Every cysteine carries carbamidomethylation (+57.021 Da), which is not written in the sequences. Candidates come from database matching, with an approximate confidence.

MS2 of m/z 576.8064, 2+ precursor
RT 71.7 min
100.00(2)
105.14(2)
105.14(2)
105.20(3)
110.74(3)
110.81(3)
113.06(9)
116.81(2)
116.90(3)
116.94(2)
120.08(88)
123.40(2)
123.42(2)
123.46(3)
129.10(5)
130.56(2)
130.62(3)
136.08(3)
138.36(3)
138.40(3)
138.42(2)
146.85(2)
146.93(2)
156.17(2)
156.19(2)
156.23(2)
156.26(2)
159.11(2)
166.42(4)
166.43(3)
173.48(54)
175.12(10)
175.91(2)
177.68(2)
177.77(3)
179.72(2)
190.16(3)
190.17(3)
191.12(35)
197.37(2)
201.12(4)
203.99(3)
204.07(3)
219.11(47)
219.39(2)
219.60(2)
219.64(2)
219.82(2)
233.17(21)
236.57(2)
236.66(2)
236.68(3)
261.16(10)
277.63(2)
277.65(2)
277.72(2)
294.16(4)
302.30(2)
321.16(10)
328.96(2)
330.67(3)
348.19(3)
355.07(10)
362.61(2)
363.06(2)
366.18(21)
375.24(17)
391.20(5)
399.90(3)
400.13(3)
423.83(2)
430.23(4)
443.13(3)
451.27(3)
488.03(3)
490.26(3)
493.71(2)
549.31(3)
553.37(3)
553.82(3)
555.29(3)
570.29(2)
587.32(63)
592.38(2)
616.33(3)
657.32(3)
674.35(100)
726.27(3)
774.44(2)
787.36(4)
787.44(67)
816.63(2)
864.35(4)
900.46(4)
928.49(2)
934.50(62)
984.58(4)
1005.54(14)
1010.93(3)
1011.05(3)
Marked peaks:
m/z 175.12: y(1)
m/z 375.24: y(3)
m/z 490.26: y(4)
m/z 587.32: y(5)
m/z 294.16: y(5)²⁺
m/z 674.35: y(6)
m/z 787.44: y(7)
m/z 934.50: y(8)
m/z 1005.54: y(9)
m/z 219.11: b(2)
m/z 366.18: b(3)
m/z 570.29: y(5)-NH3
m/z 657.32: y(6)-NH3
m/z 191.12: a(2)
m/z 201.12: int LS
m/z 233.17: int FL-CO
m/z 261.16: int FL
m/z 348.19: int FLS
m/z 120.08: immonium F
Likeliest peptide: FAFLSPDVTR
Estimated probability: 99%
Formula: C54H81N13O15; Monoisotopic mass: 1151.5975 Da; Error: +0.6 ppm; Matched intensity: 67%; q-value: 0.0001; Taxon: Nitratidesulfovibrio vulgaris; Measured neutral mass: 1151.598 Da; Order not shown by the fragments: V8-T9

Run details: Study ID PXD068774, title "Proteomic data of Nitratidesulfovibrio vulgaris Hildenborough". The analysed material came from Nitratidesulfovibrio vulgaris str. Hildenborough. Experimental condition: strain: Hildenborough DSM 644; material: whole cell pellet; treatment: no sulfamethoxazole; dose: 0 µM; medium: hydrogen, acetate, sulfate; time: day 31, late stationary phase; extract: tryptic digest of crude extract. Peptides were generated by digestion with trypsin. Peptides were fragmented with HCD and the spectra were recorded on Orbitrap Fusion.